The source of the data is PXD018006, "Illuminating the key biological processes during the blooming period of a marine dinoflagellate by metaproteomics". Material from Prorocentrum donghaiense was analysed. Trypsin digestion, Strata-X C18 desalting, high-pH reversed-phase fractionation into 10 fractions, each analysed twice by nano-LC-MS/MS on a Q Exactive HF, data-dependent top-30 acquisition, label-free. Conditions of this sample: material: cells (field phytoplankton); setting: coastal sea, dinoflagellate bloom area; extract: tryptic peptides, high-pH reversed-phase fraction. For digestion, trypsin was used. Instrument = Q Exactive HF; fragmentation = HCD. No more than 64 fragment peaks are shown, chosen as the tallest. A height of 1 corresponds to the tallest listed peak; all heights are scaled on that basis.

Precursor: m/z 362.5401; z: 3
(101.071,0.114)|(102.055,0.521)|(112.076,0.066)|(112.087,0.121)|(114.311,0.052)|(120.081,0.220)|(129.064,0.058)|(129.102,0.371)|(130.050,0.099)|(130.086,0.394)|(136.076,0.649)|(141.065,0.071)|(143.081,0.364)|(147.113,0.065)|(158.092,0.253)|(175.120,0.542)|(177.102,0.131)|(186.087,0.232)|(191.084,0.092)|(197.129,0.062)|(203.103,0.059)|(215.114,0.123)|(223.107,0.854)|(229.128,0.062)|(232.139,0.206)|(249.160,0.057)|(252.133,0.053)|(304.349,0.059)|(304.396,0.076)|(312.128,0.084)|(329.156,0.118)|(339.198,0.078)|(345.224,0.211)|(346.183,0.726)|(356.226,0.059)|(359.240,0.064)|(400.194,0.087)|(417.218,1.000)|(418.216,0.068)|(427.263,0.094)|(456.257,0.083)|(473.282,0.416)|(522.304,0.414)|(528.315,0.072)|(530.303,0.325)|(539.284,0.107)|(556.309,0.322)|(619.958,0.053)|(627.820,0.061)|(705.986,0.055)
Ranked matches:
1. KLNAEIANGR (50%)
2. KLNAELANGR (50%)
Observed mass: 1084.598 Da
Fragment annotation under the best match: 417.218 y4; 346.183 y3; 175.120 y1; 102.055 immonium E; 530.303 y5; 556.309 b5; 158.092 y1-NH3; 232.139 y2; 215.114 y2-NH3; 112.087 immonium R-NH3; 329.156 y3-NH3; 539.284 b5-NH3; 427.263 b4; 400.194 y4-NH3; 456.257 b9++; 339.198 b3-NH3; 528.315 a5; 356.226 b3